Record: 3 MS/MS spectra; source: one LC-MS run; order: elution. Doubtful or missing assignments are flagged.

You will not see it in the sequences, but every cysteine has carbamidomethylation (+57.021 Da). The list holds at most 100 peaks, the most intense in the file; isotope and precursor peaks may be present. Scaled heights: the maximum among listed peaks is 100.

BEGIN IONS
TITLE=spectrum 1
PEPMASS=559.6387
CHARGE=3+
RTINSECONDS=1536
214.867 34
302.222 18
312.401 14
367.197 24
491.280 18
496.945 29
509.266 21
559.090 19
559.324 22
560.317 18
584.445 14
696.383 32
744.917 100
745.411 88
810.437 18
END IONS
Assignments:
367.197: y3
496.945: y14^3+
509.266: y5
696.383: y13^2+
744.917: y14^2+
810.437: y7
Top candidate: TSPGRPLGTTK(lac)AAGYK, very weak

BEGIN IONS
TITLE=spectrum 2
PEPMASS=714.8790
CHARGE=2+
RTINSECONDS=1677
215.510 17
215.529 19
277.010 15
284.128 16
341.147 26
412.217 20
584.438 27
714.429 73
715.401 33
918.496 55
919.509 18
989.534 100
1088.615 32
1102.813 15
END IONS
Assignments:
341.147: b4
918.496: y8
989.534: y9
1088.615: y10
Top candidate: GPGEVAGTVTGQK(lac)R, very weak

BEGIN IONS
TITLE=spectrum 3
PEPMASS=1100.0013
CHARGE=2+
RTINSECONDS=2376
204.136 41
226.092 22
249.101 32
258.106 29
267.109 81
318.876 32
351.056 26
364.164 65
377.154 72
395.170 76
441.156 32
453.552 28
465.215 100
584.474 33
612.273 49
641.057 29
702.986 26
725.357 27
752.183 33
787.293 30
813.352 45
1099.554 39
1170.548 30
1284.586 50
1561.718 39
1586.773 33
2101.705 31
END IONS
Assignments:
204.136: y2
249.101: b2-H2O
267.109: b2
364.164: y3
377.154: b3-H2O
395.170: b3
465.215: y4
612.273: y5
725.357: y6
813.352: b6
1170.548: y10
1284.586: y12
Top candidate: EHQM(ox)AK(lac)TGGTQTDLFTCGK at M+1, strong
Elemental formula: C90H144N26O34S2 | Monoisotopic mass: 2196.9780 Da | Residues whose order the peaks leave open: E1-H2, M4-K6, T10-D13, G18-K19

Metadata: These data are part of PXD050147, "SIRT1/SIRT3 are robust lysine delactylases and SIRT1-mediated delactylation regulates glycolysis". Organism of origin: Homo sapiens. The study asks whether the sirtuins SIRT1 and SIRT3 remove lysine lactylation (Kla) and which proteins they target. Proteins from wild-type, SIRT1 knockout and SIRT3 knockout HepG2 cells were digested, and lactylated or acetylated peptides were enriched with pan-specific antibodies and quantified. HepG2 cell lysates were digested in solution with trypsin. Peptides were enriched with pan anti-Kla or pan anti-Kac antibody beads in NETN buffer, eluted with 0.1% TFA, and analysed label-free on a Q Exactive HF. Digestion of the proteins employed trypsin. Note that the data were acquired on Q Exactive HF with HCD fragmentation.